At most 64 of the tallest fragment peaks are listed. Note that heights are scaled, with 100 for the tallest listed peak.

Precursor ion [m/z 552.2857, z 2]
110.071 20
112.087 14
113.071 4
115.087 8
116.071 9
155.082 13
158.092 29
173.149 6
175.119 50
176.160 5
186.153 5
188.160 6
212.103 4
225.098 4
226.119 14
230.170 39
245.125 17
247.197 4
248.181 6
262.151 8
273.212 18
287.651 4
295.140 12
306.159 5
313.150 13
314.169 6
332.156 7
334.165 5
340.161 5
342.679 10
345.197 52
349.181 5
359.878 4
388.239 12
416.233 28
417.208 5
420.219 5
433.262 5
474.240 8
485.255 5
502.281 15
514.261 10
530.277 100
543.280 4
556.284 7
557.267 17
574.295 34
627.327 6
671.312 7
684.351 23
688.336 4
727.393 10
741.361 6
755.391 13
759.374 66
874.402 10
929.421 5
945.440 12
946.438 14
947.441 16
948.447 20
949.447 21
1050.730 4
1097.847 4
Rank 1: [+229.1629]-DANPGASSR
Match confidence: almost certain
Modifications: a TMT 6/10/11-plex tag on the N-terminus
Molecular formula: C41[13C]4H75N14[15N]O17
Error: -0.1 ppm
Cleavages seen: 8 of 8
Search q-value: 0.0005
Protein match: RRM domain-containing protein (KIW84_063745, A0A9D4WCF7)
Location: 191-199
Neutral mass: 1102.557 Da
Ions assigned:
- R-NH3 immonium, 112.087
- int PG, 155.082
- y1-NH3, 158.092
- y1, 175.119
- int NP, 212.103
- int PGA, 226.119
- whole tag, 230.170
- y2-NH3, 245.125
- y2, 262.151
- y6++, 287.651
- int PGAS, 313.150
- y3-NH3, 332.156
- int ANPG, 340.161
- b1, 345.197
- y3, 349.181
- a2, 388.239
- b2, 416.233
- y4, 420.219
- a3, 502.281
- b3, 530.277
- parent-H2O++, 543.280
- y6-H2O, 556.284
- y6-NH3, 557.267
- y6, 574.295
- b4, 627.327
- y7-NH3, 671.312
- b5, 684.351
- y7, 688.336
- a6, 727.393
- y8-H2O, 741.361
- b6, 755.391
- y8, 759.374

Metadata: Species of origin: Lathyrus oleraceus subsp. oleraceus. Experimental condition: material: seed protein isolate. The digestion used trypsin. Fragmentation was carried out by HCD, with Q Exactive as the instrument.